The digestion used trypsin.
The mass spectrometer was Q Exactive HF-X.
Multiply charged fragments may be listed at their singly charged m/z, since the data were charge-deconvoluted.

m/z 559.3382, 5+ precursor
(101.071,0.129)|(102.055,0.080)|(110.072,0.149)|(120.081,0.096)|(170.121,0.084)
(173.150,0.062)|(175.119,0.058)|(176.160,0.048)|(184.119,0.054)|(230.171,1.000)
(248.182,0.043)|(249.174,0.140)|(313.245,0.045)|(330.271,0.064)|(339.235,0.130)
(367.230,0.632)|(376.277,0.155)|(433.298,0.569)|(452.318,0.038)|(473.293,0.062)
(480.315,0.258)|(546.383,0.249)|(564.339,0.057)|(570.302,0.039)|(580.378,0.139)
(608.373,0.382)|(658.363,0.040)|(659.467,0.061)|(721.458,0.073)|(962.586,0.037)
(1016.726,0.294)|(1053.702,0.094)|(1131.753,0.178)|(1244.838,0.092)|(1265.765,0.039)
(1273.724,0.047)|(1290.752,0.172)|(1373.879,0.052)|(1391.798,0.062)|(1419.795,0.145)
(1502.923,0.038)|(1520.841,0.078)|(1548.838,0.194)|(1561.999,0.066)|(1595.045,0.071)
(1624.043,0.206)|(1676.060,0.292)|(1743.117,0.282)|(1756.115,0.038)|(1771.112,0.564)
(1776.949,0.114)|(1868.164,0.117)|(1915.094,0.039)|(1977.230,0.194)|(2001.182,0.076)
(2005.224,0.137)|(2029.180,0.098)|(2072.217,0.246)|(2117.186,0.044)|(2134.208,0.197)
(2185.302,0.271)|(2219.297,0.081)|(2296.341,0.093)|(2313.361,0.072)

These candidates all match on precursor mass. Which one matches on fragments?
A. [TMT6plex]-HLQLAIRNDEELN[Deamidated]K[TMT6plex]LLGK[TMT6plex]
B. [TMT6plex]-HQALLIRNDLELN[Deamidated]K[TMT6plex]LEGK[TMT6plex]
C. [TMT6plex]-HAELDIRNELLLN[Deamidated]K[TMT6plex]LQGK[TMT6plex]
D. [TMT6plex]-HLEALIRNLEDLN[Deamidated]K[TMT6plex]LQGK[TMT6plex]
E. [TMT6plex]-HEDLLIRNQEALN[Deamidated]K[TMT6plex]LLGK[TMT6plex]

Option: A; peptide: [TMT6plex]-HLQLAIRNDEELN[Deamidated]K[TMT6plex]LLGK[TMT6plex].

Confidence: 99%
Peak annotations: 101.071 imm(Q); 102.055 imm(E); 110.072 imm(H); 184.119 b1²⁺; 230.171 cleaved tag; 339.235 a1; 367.230 b1; 376.277 y1; 433.298 y2; 452.318 a2; 473.293 int(N[Deamidated]K[TMT6plex]); 480.315 b2; 546.383 y3; 580.378 a3; 608.373 b3; 659.467 y4; 721.458 b4; 1016.726 y5; 1131.753 y6; 1244.838 y7; 1273.724 b9-NH3; 1290.752 b9; 1373.879 y8; 1391.798 a10; 1419.795 b10; 1502.923 y9; 1520.841 a11; 1548.838 b11; 1776.949 b13; 2001.182 y13; 2072.217 y14; 2117.186 b14-NH3; 2134.208 b14; 2185.302 y15; 2296.341 y16-NH3; 2313.361 y16